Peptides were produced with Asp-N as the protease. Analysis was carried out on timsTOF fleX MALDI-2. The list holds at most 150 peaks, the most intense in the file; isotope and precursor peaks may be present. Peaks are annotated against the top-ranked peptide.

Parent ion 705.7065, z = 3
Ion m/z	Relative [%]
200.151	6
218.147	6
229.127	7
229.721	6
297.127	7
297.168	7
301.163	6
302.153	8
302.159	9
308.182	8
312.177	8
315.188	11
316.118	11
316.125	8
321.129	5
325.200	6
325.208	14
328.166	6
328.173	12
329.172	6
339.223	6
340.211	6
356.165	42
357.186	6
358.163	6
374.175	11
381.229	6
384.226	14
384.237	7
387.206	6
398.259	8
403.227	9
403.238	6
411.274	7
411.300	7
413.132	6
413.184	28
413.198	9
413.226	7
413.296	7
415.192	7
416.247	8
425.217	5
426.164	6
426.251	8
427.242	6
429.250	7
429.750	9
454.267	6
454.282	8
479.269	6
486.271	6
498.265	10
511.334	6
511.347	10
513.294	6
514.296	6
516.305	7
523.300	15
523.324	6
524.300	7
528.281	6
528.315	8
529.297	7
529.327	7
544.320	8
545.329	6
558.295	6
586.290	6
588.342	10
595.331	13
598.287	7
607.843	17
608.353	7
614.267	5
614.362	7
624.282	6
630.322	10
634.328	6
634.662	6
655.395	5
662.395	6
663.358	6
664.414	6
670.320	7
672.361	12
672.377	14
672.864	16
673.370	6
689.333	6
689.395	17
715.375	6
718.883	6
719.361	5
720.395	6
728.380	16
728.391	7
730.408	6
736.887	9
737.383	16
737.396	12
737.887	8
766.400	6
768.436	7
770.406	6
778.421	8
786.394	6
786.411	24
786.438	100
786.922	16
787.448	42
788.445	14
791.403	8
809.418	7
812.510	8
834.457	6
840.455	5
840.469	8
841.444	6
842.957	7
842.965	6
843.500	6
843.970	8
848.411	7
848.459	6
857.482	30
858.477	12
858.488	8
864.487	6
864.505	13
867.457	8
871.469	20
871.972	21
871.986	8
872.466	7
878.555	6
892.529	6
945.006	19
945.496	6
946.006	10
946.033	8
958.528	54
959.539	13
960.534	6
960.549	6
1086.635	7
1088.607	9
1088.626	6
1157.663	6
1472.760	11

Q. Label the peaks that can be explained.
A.
| m/z | ion |
|---|---|
| 403.23 | y3 +RID |
| 588.34 | y5 +GK |
| 689.40 | y6 +T |
| 786.44 | y7 +P |
| 857.48 | y8 +A |
| 429.25 | y8++ |
| 958.53 | y9 +T |
| 1086.64 | y10 +K |
| 1157.66 | y11 +A |
| 607.84 | y12++ +G |
| 672.36 | y13++ +E |
| 1472.76 | y14 +E |
| 736.89 | y14++ |
| 786.41 | y15++ +V |
| 842.96 | y16++ +L |
| 871.47 | y17++ +G |
| 945.01 | y18++ +F |
| 374.18 | b3 +EPF |
| 514.30 | y4-NH3 |
| 768.44 | y7-H2O |
| 840.47 | y8-NH3 |
| 663.36 | y13-H2O++ |
| 728.38 | y14-NH3++ |
| 834.46 | y16-NH3++ |
| 356.17 | b3-H2O |
| 413.18 | b4-H2O |
| 672.86 | y13++ 13C |
| 673.37 | y13++ 13C2 |
| 737.38 | y14++ 13C |
| 737.89 | y14++ 13C2 |
| 787.45 | y7 13C |
| 788.45 | y7 13C2 |
| 858.49 | y8 13C |
| 871.97 | y17++ 13C |
| 872.47 | y17++ 13C2 |
| 959.54 | y9 13C |
| 960.53 | y9 13C2 |
| 960.55 | y9 13C2 |

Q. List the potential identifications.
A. EPFGLVEEGAKTAPTGKRID
Confidence: high
Could also be: none

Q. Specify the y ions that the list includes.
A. y3, y5, y6, y7, y8, y9, y10, y11, y12, y13, y14, y15, y16, y17 and y18.

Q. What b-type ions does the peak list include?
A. b3.